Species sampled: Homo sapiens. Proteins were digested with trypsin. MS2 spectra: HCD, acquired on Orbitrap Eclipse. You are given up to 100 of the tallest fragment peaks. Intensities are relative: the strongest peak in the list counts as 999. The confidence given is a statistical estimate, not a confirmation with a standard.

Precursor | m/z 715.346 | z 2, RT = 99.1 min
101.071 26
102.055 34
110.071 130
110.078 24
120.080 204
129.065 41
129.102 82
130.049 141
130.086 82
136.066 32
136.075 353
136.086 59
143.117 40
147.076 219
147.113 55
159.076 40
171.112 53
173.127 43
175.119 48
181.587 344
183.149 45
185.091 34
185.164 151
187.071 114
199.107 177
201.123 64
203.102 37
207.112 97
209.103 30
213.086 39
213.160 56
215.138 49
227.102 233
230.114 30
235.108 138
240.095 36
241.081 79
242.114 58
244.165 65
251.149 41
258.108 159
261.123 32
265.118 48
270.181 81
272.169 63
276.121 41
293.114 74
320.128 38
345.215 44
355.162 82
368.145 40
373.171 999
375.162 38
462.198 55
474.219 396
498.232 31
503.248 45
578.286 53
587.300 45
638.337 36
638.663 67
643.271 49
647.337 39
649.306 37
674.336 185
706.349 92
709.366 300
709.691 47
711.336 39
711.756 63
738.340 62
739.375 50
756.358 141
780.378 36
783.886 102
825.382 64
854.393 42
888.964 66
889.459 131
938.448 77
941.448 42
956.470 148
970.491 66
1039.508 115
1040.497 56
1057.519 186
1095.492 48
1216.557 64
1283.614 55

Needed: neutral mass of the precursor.
1428.677 Da; that is (m/z − 1.00728) times 2.

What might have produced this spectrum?
  YAASSYLSLTPEQ [0.99]

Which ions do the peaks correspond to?
- 373.171: y(3)
- 474.219: y(4)
- 136.075: Y immonium
- 227.102: internal PE
- 147.076: y(1)
- 1057.519: b(10)
- 674.336: y(6)
- 199.107: internal TP
- 258.108: y(2)-H2O
- 956.470: b(9)
- 130.049: y(1)-NH3
- 756.358: b(7)
- 235.108: b(2)
- 1039.508: b(10)-H2O
- 207.112: a(2)
- 355.162: y(3)-H2O
- 825.382: b(8)-H2O
- 201.123: internal LS
- 738.340: b(7)-H2O
- 462.198: b(5)-H2O
- 1283.614: b(12)
- 171.112: internal TP-CO
- 215.138: internal LT
- 643.271: b(6)
- 587.300: y(5)
- 173.127: internal LS-CO
- 129.065: y(1)-H2O
- 276.121: y(2)
- 159.076: internal AS
- 375.162: b(4)-H2O
- 102.055: E immonium
- 230.114: internal AAS
- 101.071: Q immonium